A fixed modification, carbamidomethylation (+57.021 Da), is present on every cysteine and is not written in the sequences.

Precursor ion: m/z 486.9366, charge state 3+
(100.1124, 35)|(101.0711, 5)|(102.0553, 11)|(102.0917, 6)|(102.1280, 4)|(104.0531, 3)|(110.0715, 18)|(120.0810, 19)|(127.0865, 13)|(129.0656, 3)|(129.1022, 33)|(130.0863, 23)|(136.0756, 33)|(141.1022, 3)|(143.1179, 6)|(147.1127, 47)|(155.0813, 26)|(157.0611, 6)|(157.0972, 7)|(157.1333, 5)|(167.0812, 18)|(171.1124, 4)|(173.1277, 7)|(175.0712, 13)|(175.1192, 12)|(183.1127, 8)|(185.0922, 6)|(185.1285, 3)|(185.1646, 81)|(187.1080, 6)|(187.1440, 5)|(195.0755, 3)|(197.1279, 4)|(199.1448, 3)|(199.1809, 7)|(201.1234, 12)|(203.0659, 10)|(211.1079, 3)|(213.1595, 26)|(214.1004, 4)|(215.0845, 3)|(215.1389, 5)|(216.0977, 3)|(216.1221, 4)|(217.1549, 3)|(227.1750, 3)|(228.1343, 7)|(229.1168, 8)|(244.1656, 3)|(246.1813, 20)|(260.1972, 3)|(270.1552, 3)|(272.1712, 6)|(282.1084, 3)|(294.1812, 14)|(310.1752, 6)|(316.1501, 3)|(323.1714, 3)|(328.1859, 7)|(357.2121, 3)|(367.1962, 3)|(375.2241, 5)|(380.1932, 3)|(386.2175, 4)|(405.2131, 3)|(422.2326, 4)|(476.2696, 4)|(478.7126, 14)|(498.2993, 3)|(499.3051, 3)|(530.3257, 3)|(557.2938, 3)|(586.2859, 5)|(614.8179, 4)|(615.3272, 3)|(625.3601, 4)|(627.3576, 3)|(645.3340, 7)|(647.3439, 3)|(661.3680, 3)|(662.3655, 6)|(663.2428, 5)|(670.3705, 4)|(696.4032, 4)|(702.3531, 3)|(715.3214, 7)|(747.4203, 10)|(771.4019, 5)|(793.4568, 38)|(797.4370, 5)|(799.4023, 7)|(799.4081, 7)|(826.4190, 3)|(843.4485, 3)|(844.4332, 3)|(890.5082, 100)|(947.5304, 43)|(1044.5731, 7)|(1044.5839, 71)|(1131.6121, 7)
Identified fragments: 147.1127 is y1, 246.1813 is y2, 375.2241 is y3, 625.3601 is y5, 696.4032 is y6, 793.4568 is y7, 890.5082 is y8, 947.5304 is y9, 1044.5839 is y10, 1131.6121 is y11, 213.1595 is b2, 328.1859 is b3, 129.1022 is y1-H2O, 130.0863 is y1-NH3, 357.2121 is y3-H2O, 614.8179 is y12-H2O²⁺, 310.1752 is b3-H2O, 185.1646 is a2, 127.0865 is int. PG-CO, 155.0813 is int. PG, 157.0972 is int. SP-CO, 167.0812 is int. SP-H2O, 175.0712 is int. DS-CO, 185.0922 is int. SP, 201.1234 is int. LD-CO, 203.0659 is int. DS, 229.1168 is int. LD, 316.1501 is int. LDS, 323.1714 is int. GPPA, 380.1932 is int. HIE, 645.3340 is int. PPAHIE, 102.0553 is immonium E, 110.0715 is immonium H
Best hit: VLDSPGPPAHIEVK
Probability correct: 99%
Runners-up: nothing close
Modifications: none
Calculated mass: 1457.7878 Da
Cleavages seen: 11 of 13
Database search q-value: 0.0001
Protein: Titin isoform X1 (ttn.2, A0AC58GHF7)
Protein positions: 24972-24985

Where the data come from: Species: Danio rerio. Conditions of this sample: material: larval heads. Proteolysis was carried out with trypsin. Analysis was carried out on Q Exactive. Fragments with a clear isotope pattern were recalculated as singly charged ions.